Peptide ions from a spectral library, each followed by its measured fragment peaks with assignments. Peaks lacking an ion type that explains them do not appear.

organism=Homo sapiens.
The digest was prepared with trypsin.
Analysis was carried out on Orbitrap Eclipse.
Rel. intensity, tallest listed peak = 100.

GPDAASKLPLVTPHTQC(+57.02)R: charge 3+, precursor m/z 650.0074
#1 183.149 [9] int LP-CO
#2 211.144 [9] int LP
#3 213.087 [5] int PD
#4 216.134 [5] int SK
#5 235.119 [6] int PH
#6 270.109 [20] b3
#7 310.213 [5] int PLV
#8 313.151 [8] a4
#9 341.146 [14] b4
#10 351.161 [16] y5 2+
#11 384.188 [7] a5
#12 390.682 [9] y6-H2O 2+
#13 399.688 [59] y6 2+
#14 400.256 [5] int ASKL
#15 412.183 [12] b5
#16 419.227 [6] b9 2+
#17 450.211 [16] y7 2+
#18 463.209 [5] y3
#19 499.746 [5] y8 2+
#20 525.303 [5] b11 2+
#21 560.307 [7] y15 3+
#22 564.256 [21] y4
#23 575.827 [8] b12 2+
#24 604.814 [32] y10 2+
#25 627.310 [7] b7
#26 631.000 [5] y17 3+
#27 631.334 [6] y17 3+ isotope
#28 644.005 [38] prec-H2O 3+
#29 661.356 [17] y11 2+
#30 701.315 [15] y5
#31 722.383 [5] b8-H2O
#32 725.404 [9] y12 2+
#33 740.394 [25] b8
#34 768.920 [20] y13 2+
#35 769.421 [21] y13 2+ isotope
#36 798.368 [100] y6
#37 804.438 [15] y14 2+
#38 839.957 [6] y15 2+
#39 897.470 [10] y16 2+
#40 899.415 [37] y7
#41 950.531 [17] b10
#42 998.484 [12] y8
#43 1049.599 [17] b11
#44 1150.647 [21] b12
#45 1208.620 [33] y10
Estimated confidence: almost certain

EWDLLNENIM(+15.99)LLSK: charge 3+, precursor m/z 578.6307
#1 201.123 [18] int LS
#2 226.082 [11] int NE-H2O
#3 228.134 [12] int LN
#4 229.118 [17] int DL
#5 234.145 [66] y2
#6 244.093 [20] int NE
#7 261.127 [8] int IM(+15.99)
#8 288.134 [12] a2
#9 298.118 [49] b2-H2O
#10 342.202 [8] int DLL
#11 347.229 [31] y3
#12 360.720 [14] y6 2+
#13 374.211 [10] int IM(+15.99)L
#14 413.145 [68] b3-H2O
#15 431.156 [37] b3
#16 460.313 [45] y4
#17 526.229 [54] b4-H2O
#18 530.771 [11] y9-NH3 2+
#19 539.283 [21] y9 2+
#20 543.350 [18] y5-CH4SO
#21 544.240 [38] b4
#22 587.313 [15] y10-NH3 2+
#23 595.826 [20] y10 2+
#24 607.348 [100] y5
#25 629.329 [8] a5
#26 639.313 [21] b5-H2O
#27 656.433 [11] y6-CH4SO
#28 657.324 [27] b5
#29 701.368 [10] y12-NH3 2+
#30 720.432 [55] y6
#31 770.476 [14] y7-CH4SO
#32 771.366 [15] b6
#33 817.448 [8] y7-NH3
#34 834.474 [64] y7
#35 882.398 [9] b7-H2O
#36 900.409 [12] b7
#37 946.491 [12] y8-NH3
#38 963.516 [29] y8
#39 997.424 [8] b8-NH3
#40 1014.451 [13] b8
#41 1060.533 [16] y9-NH3
#42 1077.559 [21] y9
Estimated confidence: almost certain

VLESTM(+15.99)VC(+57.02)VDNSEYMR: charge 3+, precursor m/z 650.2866
#1 175.119 [9] y1
#2 185.165 [49] a2
#3 213.160 [36] b2
#4 232.112 [8] int VC(+57.02)-CO
#5 249.091 [3] int TM(+15.99)
#6 260.107 [6] int VC(+57.02)
#7 306.160 [9] y2
#8 336.123 [4] int STM(+15.99)
#9 342.203 [9] b3
#10 375.134 [7] int C(+57.02)VD
#11 435.192 [5] int STM(+15.99)V
#12 465.166 [4] int ESTM(+15.99)
#13 469.224 [25] y3
#14 507.223 [4] y8 2+
#15 512.273 [4] b5-H2O
#16 587.238 [10] y9 2+
#17 598.267 [25] y4
#18 636.773 [4] y10 2+
#19 644.285 [4] prec-H2O 3+
#20 644.616 [8] prec-NH3 3+
#21 659.309 [10] b6-H2O
#22 667.292 [4] y5-H2O
#23 677.319 [27] b6
#24 685.299 [38] y5
#25 748.393 [4] a7
#26 758.378 [6] b7-H2O
#27 776.388 [26] b7
#28 782.317 [7] y6-NH3
#29 799.343 [48] y6
#30 804.331 [4] y13 2+
#31 859.847 [4] y14-H2O 2+
#32 860.344 [7] y14-NH3 2+
#33 868.853 [11] y14 2+
#34 896.360 [8] y7-H2O
#35 897.345 [23] y7-NH3
#36 914.370 [100] y7
#37 936.420 [15] b8
#38 995.428 [5] y8-H2O
#39 996.415 [11] y8-NH3
#40 1013.439 [52] y8
#41 1035.488 [4] b9
#42 1150.516 [4] b10
#43 1155.460 [4] y9-H2O
#44 1156.447 [10] y9-NH3
#45 1173.470 [35] y9
#46 1272.539 [10] y10
Estimated confidence: almost certain

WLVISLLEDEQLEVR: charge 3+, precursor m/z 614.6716
#1 159.091 [14] immonium W
#2 175.119 [42] y1
#3 185.164 [10] int LV-CO
#4 199.180 [15] int LL-CO
#5 213.159 [11] int LV
#6 227.175 [10] int LL
#7 243.133 [18] int LE
#8 245.076 [25] int ED
#9 272.175 [30] a2
#10 274.187 [68] y2
#11 300.170 [42] b2
#12 373.135 [14] int DEQ
#13 399.238 [30] b3
#14 403.229 [81] y3
#15 512.321 [13] b4
#16 516.313 [87] y4
#17 581.344 [47] b5-H2O
#18 599.354 [20] b5
#19 627.344 [10] y5-NH3
#20 644.371 [93] y5
#21 694.428 [36] b6-H2O
#22 712.437 [66] b6
#23 771.923 [12] y13 2+
#24 773.414 [44] y6
#25 825.522 [15] b7
#26 870.428 [13] y7-H2O
#27 871.415 [10] y7-NH3
#28 888.440 [98] y7
#29 999.469 [19] y8-H2O
#30 1017.482 [100] y8
#31 1069.589 [15] b9
#32 1130.565 [14] y9
Estimated confidence: almost certain